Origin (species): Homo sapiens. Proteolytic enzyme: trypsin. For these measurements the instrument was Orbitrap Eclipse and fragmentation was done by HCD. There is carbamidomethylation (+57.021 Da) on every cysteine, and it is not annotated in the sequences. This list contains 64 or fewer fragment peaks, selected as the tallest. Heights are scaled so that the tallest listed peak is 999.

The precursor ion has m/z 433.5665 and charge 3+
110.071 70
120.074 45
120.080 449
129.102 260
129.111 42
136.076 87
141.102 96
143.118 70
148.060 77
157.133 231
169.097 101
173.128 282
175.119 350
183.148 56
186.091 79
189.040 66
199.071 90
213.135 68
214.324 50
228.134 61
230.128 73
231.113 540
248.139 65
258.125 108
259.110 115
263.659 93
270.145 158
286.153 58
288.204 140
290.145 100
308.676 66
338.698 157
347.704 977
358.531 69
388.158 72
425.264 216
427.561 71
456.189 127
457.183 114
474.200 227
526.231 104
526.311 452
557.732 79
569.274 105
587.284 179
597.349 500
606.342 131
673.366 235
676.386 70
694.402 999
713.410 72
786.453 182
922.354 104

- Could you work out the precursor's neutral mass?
  It is 1297.678 Da, since (m/z − 1.00728) × 3 gives that value.

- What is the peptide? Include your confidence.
  * QFESLPATHIR (99%)

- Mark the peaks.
  175.119 = y1, 288.204 = y2, 425.264 = y3, 213.135 = y3++, 526.311 = y4, 263.659 = y4++, 597.349 = y5, 694.402 = y6, 347.704 = y6++, 676.386 = y6-H2O, 338.698 = y6-H2O++, 258.125 = b2-H2O, 259.110 = b2-NH3, 474.200 = b4-H2O, 587.284 = b5-H2O, 248.139 = a2, 427.561 = precursor-H2O+++, 141.102 = int. PA-CO, 169.097 = int. PA, 270.145 = int. PAT, 110.071 = imm(H), 120.080 = imm(F)

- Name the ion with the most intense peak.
  Ion: y6. m/z: 694.402. Corresponds to the last 6 residues (PATHIR), charge 1+.